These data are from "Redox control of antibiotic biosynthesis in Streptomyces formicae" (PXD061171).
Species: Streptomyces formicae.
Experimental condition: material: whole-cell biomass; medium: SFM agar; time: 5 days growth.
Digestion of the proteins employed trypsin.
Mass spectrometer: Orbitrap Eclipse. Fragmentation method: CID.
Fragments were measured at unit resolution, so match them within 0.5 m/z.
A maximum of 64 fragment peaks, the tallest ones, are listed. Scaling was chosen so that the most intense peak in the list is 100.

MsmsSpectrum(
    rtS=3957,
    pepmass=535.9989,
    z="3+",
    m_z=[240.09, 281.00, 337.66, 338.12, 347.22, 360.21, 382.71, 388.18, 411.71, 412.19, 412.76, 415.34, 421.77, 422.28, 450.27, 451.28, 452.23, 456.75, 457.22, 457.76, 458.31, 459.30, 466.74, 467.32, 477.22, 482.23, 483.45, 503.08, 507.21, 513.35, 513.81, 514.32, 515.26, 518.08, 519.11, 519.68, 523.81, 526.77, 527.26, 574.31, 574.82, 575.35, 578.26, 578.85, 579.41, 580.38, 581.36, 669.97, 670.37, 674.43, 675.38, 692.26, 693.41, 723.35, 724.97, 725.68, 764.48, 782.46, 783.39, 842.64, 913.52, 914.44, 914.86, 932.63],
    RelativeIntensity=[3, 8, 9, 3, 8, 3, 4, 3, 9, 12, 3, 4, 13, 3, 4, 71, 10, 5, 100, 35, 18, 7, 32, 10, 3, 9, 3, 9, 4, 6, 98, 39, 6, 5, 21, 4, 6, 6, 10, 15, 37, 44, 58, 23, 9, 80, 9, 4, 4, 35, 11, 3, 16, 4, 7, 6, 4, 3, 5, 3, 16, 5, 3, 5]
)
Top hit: [TMTpro]-QQLPAALEK[TMTpro] - 0.99
Calculated mass: 1604.9747 Da | Mass error: +0.1 ppm | Intensity explained: 56% | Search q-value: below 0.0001 | Source protein: beta-N-acetylhexosaminidase (KY5_2925c, A0A291Q8Z3) | Species: Streptomyces formicae
Assignments:
457.22,b(6) 2+
513.81,b(7) 2+
580.38,y(2)
451.28,y(1)
578.26,b(8) 2+
674.43,b(3)
466.74,y(6) 2+
913.52,b(6)
693.41,y(3)
421.77,b(5) 2+
452.23,y(1) 13C
337.66,b(3) 2+
581.36,y(2) 13C
347.22,y(3) 2+
914.44,b(6) 13C
932.63,y(6)
382.71,y(4) 2+
764.48,y(4)